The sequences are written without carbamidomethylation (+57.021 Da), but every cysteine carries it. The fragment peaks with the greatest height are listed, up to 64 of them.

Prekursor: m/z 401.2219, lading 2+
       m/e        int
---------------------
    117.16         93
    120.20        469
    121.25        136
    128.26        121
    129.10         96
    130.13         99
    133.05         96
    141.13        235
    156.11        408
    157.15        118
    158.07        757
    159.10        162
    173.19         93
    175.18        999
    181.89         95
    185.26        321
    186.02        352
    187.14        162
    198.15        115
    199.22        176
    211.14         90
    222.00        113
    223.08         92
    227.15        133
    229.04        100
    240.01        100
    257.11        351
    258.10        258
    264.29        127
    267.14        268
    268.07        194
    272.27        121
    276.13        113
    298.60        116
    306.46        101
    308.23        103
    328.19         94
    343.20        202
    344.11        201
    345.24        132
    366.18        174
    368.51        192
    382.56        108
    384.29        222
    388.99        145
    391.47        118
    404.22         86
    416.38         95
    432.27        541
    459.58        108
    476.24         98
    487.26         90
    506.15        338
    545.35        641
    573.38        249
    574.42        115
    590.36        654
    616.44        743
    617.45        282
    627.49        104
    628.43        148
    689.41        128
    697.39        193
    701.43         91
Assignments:
175.18	y1+ +R
432.27	y3+ +AW
545.35	y4+ +I
616.44	y5+ +A
186.02	b2+ +NA
257.11	b3+ +A
343.20	y2-H2O+
158.07	a2+
159.10	immonium W
617.45	y5+ isotope
Assignment: NAAIAWR
Probability correct: 95%
Chemical formula: C36H56N12O9
Calculated monoisotopic mass: 800.4293 Da
Mass error: -0.1 ppm
Backbone bonds with an ion: 4 of 6
Organism: Methylorubrum extorquens
Stretches of unproven order: N1-A2, A5-W6

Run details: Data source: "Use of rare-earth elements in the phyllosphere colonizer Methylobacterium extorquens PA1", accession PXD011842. The sample was obtained from Methylorubrum extorquens PA1. The sample: strain: PA1; material: bacterial cells; setting: in planta (Arabidopsis thaliana phyllosphere). The protease here was trypsin. Acquisition: HCD on Orbitrap Fusion. Fragment m/z values are accurate only to about 0.5.